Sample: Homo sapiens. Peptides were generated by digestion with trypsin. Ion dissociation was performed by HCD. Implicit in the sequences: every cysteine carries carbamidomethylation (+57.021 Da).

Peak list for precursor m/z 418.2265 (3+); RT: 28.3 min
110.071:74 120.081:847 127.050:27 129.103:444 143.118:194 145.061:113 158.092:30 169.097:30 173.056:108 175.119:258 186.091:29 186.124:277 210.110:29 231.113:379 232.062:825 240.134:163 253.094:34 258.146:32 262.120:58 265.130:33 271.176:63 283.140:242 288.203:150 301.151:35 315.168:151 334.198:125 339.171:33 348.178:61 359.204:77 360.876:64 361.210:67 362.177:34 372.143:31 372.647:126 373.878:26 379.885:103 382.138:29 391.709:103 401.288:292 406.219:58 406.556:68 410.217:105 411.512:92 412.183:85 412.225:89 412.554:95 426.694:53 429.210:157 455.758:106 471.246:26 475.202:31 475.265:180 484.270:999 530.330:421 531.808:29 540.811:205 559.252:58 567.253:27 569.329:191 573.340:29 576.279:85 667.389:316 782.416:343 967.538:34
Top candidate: N(deam)GLGKDHEILR (confidence 0.99)
Calculated monoisotopic mass: 1251.6571 Da | Precursor error: +0.4 ppm | Organism: Homo sapiens | Stretches of unproven order: none
Peaks accounted for:
110.071 74 imm H
120.081 847 ?
127.050 27 ?
129.103 444 ?
143.118 194 ?
145.061 113 a_2
158.092 30 y_1-NH3
169.097 30 ?
173.056 108 b_2
175.119 258 y_1
186.091 29 ?
186.124 277 int. GK
210.110 29 ?
231.113 379 ?
232.062 825 ?
240.134 163 ?
253.094 34 int. DH
258.146 32 a_3
262.120 58 ?
265.130 33 ?
271.176 63 y_2-NH3
283.140 242 ?
288.203 150 y_2
301.151 35 int. GKD
315.168 151 ?
334.198 125 y_5^2+
339.171 33 ?
348.178 61 ?
359.204 77 ?
360.876 64 y_9^3+
361.210 67 y_9^3+ 13C
362.177 34 b_7^2+
372.143 31 ?
372.647 126 ?
373.878 26 ?
379.885 103 y_10^3+
382.138 29 int. DHE
391.709 103 y_6^2+
401.288 292 y_3
406.219 58 ?
406.556 68 ?
410.217 105 ?
411.512 92 ?
412.183 85 ?
412.225 89 prec-H2O^3+
412.554 95 prec-NH3^3+
426.694 53 b_8^2+
429.210 157 ?
455.758 106 y_7^2+
471.246 26 ?
475.202 31 ?
475.265 180 y_8-H2O^2+
484.270 999 y_8^2+
530.330 421 y_4
531.808 29 y_9-H2O^2+
540.811 205 y_9^2+
559.252 58 ?
567.253 27 ?
569.329 191 y_10^2+
573.340 29 ?
576.279 85 ?
667.389 316 y_5
782.416 343 y_6
967.538 34 y_8